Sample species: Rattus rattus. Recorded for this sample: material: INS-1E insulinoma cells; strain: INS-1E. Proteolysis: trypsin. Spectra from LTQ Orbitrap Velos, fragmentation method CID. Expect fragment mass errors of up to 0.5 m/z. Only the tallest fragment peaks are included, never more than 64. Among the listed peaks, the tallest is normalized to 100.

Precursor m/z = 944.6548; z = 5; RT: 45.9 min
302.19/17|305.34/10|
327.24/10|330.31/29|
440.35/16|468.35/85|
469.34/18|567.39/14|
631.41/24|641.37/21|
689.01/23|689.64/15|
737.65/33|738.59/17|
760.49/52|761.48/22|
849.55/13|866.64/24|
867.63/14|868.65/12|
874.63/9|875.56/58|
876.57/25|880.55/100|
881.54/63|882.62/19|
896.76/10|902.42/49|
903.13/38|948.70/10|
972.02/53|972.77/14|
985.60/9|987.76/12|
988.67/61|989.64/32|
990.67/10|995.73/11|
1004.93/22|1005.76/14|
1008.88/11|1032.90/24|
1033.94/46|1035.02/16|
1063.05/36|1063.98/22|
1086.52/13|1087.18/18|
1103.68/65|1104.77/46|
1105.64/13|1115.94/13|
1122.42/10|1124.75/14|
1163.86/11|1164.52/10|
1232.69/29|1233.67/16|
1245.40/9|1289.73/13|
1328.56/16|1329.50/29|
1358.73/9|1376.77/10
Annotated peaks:
- b1 or y4, 468.35
- b6, 1103.68
- b5, 988.67
- b4, 875.56
- b3, 760.49
- y24^3, 902.42
- b6 M+1, 1104.77
- y28^3, 1033.94
- y7, 737.65
- b5 M+1, 989.64
- b7, 1232.69
- b4 M+1, 876.57
- y8, 866.64
- b2, 631.41
- y18^2, 1032.90
- y27^3, 1004.93
- b3 M+1, 761.48
- y7 M+1, 738.59
- b7 M+1, 1233.67
- a1, 440.35
- b33^3 or b22^2, 1328.56
- y5, 567.39
- y10, 1124.75
- y8 M+1, 867.63
- y8-NH3, 849.55
- b8, 1289.73
- y9, 995.73
- b9, 1376.77
- b9-H2O, 1358.73
Candidate peptides:
1. (+304.21)-YYEDLDEGSSASSVAHPLEGEDARPTPTC(+57.02)REEEAVVPVPR (strong, 90%)
Protein match: Nucleoporin 214 (Nup214, D4ACK1)